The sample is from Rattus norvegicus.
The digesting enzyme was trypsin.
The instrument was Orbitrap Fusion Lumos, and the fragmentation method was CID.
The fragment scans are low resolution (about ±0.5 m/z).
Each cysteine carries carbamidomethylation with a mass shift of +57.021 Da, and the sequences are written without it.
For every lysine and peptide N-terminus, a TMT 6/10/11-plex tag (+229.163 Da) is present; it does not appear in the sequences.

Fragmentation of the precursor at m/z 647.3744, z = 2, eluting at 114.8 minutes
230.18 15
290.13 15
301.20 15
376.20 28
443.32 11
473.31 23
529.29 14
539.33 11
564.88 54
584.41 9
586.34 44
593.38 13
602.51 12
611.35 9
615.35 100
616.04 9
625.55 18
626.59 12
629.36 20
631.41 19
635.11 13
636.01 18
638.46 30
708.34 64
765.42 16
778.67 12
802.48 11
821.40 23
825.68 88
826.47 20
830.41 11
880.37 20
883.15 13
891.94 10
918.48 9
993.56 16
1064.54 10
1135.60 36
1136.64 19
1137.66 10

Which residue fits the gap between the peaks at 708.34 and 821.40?
That is a gap of 113.06, so it matches leucine or isoleucine (L/I) (residue mass 113.08).

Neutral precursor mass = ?
A neutral mass of 1292.734 Da follows from (m/z − 1.00728) × 2.

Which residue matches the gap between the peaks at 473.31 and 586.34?
Gap of 113.03 observed, consistent with residue mass 113.08 for leucine or isoleucine (L/I).

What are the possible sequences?
AYEDLPK
Assignment confidence: 99%

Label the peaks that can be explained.
708.34 b_4 | 586.34 y_3 | 638.46 p-H2O^2 | 376.20 y_1 | 821.40 b_5 | 473.31 y_2 | 993.56 y_6 | 301.20 b_1 | 593.38 b_3 | 830.41 y_5 | 918.48 b_6